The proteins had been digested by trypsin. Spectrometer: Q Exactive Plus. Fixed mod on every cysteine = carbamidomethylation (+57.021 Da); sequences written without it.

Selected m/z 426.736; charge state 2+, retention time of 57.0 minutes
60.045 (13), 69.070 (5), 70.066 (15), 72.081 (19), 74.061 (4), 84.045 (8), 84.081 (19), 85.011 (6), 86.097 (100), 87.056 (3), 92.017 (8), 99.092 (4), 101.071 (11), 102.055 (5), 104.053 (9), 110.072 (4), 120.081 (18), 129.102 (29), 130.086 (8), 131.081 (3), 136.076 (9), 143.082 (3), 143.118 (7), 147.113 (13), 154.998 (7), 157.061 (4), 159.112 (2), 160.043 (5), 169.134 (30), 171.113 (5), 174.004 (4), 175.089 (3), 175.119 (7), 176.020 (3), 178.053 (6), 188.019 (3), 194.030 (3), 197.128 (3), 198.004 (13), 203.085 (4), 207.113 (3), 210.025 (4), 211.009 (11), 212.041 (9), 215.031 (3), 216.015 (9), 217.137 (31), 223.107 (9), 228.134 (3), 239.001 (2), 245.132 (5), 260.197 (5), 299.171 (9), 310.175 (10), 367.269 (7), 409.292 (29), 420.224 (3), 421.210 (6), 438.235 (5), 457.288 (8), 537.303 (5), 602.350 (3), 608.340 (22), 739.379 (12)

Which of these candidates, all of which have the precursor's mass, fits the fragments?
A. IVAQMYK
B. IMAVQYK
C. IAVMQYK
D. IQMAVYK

Which one? B, IMAVQYK. Compare the matched b and y ions: 3 for A, 7 for B, 4 for C and 3 for D.

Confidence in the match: 99%
Assigned peaks: 72.081 -> V immonium, 84.045 -> Q-NH3 immonium, 84.081 -> K-NH3 immonium, 86.097 -> L/I immonium, 101.071 -> Q immonium, 104.053 -> M immonium, 129.102 -> y1-H2O, 130.086 -> y1-NH3, 136.076 -> Y immonium, 147.113 -> y1, 217.137 -> a2, 245.132 -> b2, 299.171 -> AVQ internal, 310.175 -> y2, 420.224 -> y3-H2O, 421.210 -> y3-NH3, 438.235 -> y3, 537.303 -> y4, 608.340 -> y5, 739.379 -> y6